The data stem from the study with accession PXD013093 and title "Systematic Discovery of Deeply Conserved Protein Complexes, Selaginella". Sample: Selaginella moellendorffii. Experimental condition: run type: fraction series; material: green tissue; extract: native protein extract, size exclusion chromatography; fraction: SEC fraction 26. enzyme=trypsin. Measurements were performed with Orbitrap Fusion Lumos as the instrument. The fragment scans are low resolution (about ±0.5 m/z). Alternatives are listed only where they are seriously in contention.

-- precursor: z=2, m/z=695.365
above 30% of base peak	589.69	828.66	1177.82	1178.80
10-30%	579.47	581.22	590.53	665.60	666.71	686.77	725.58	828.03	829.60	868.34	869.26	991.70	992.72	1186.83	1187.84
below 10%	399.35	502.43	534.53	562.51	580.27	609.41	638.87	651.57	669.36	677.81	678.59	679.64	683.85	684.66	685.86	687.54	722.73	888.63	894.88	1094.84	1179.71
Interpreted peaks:
502.43: y5
665.60: y6 +Y
828.66: y7 +Y
991.70: y8 +Y
1177.82: y9 +W
589.69: y9++
399.35: b3 +LVW
562.51: b4 +Y
725.58: b5 +Y
888.63: b6 +Y
1186.83: b9 +NAI
534.53: a4
686.77: p-H2O++
666.71: y6 isotope
829.60: y7 isotope
992.72: y8 isotope
Assignment: LVWYYYNAIGK, high, 99%
Mods: none
Molecular formula: C70H96N14O16
Intensity explained: 57%
Bonds covered: 6 of 10